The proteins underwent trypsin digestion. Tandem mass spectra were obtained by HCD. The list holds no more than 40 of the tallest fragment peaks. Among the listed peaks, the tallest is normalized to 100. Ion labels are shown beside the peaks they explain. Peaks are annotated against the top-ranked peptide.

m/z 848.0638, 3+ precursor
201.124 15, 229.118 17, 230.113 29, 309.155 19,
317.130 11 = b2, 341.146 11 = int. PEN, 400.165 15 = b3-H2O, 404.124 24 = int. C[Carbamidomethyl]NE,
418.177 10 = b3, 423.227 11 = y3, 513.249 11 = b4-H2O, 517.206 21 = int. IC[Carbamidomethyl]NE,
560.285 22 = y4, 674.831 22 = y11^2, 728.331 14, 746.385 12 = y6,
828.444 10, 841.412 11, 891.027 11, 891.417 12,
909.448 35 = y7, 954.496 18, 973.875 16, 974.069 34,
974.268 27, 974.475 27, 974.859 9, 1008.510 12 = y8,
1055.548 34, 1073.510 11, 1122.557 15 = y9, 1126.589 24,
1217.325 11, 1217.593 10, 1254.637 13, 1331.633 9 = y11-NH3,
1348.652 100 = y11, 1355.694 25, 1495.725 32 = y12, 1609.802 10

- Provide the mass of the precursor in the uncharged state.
  Multiplying (m/z − 1.00728) by 3 gives a neutral mass of 2541.170 Da.

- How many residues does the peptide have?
  Residue count: 20.

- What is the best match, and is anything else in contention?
  [Carbamyl]-IC[Carbamidomethyl]TIC[Carbamidomethyl]NELFPENVYSVHFEK (99%)

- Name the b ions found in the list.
  b2 and b3.

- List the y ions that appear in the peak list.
  y3, y4, y6, y7, y8, y9, y11 and y12.